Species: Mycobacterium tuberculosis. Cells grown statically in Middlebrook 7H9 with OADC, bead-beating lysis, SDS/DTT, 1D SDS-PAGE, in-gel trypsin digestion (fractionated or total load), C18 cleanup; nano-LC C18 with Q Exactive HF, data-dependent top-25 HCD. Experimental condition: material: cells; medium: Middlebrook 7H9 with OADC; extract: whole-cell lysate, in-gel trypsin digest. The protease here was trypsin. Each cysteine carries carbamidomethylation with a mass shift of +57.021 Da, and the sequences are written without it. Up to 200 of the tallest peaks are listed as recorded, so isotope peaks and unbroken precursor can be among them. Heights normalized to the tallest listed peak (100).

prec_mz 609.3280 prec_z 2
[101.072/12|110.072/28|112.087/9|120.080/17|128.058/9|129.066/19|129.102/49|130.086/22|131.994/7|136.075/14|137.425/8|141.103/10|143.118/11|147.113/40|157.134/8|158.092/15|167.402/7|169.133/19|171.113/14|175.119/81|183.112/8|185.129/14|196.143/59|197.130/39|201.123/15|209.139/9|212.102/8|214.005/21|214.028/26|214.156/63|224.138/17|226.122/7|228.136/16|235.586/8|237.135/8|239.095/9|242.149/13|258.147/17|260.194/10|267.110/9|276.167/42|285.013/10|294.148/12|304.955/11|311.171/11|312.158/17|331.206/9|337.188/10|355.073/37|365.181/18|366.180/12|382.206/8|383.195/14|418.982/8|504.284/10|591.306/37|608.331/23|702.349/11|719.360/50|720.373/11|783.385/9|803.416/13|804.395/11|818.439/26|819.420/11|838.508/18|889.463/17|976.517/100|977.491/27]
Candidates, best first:
1) QISAVQSSLER | 0.99
Modifications: none
Molecular formula: C50H88N16O19
Theoretical neutral mass: 1216.6412 Da
Precursor error: +0.2 ppm
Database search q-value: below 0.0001
Organism: Mycobacterium tuberculosis
Precursor neutral mass: 1216.641 Da
Order not fixed by the main ion series: Q1-I2, S8-E10
Peaks accounted for: 101.072 [a1], 112.087 [R-NH3 immonium], 158.092 [y1-NH3], 175.119 [y1], 214.156 [a2], 224.138 [b2-H2O], 242.149 [b2], 311.171 [b3-H2O], 312.158 [b3-NH3], 382.206 [b4-H2O], 383.195 [b4-NH3], 504.284 [y4], 591.306 [y5], 702.349 [y6-NH3], 719.360 [y6], 783.385 [b8-H2O], 818.439 [y7], 889.463 [y8], 976.517 [y9]